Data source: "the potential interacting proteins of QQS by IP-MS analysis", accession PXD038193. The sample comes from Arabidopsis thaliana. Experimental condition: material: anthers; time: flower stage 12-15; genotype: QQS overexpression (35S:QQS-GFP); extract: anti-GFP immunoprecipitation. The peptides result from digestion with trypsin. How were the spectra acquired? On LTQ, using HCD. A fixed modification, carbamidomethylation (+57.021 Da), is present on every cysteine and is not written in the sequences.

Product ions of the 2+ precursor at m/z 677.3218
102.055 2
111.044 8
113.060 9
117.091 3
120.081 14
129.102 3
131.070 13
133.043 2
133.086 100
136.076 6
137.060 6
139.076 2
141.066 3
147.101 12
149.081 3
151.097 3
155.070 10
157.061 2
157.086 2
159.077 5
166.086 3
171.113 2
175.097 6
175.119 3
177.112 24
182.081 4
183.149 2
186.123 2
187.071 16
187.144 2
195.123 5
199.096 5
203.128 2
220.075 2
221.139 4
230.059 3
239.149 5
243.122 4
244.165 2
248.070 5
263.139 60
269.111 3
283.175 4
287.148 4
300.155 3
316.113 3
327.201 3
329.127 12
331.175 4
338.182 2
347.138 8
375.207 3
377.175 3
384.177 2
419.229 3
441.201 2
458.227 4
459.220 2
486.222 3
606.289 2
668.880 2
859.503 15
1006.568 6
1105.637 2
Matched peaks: E immonium 102.055, F immonium 120.081, a2 159.077, y1 166.086, b2 187.071, y2 263.139, int. EGL 300.155, b3 316.113, a5 458.227, b5 486.222
Best match: GEEGLFSGLSNPF
Confidence in the match: 99%
Modified residues: none; Formula: C61H88N14O21; Precursor mass error: +3.1 ppm; Matched intensity: 24%; Cleavages seen: 5 of 12; Measured neutral mass: 1352.629 Da; Peptide ends: one end was not made by the enzyme